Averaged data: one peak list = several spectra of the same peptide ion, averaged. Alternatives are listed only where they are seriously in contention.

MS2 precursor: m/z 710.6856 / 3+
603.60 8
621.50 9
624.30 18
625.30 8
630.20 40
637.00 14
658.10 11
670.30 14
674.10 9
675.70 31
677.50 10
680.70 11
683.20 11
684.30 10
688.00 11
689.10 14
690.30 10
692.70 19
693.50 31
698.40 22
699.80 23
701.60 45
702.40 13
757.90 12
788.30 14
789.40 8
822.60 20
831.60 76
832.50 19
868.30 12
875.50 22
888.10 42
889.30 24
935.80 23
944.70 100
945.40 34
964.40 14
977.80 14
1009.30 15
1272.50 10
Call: IELIM[Oxidation]NKPSAQTYEEYGK
Conf.: very high
Modifications: oxidation on M5 | Theoretical neutral mass: 2129.0351 Da | Share of listed intensity explained: 42% | Organism: Schizosaccharomyces pombe | Stretches of unproven order: N6-K7, P8-Q11, Y13-Y16, G17-K18
Marked peaks: 788.30 y6, 1272.50 y11, 637.00 y11²⁺, 757.90 y13²⁺, 831.60 y14²⁺, 888.10 y15²⁺, 944.70 y16²⁺, 630.20 y16³⁺, 1009.30 y17²⁺, 621.50 b11²⁺, 964.40 b16²⁺, 789.40 y6+i

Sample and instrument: Material from Schizosaccharomyces pombe was analysed. Fragmentation | CID. The fragment scans are low resolution (about ±0.5 m/z).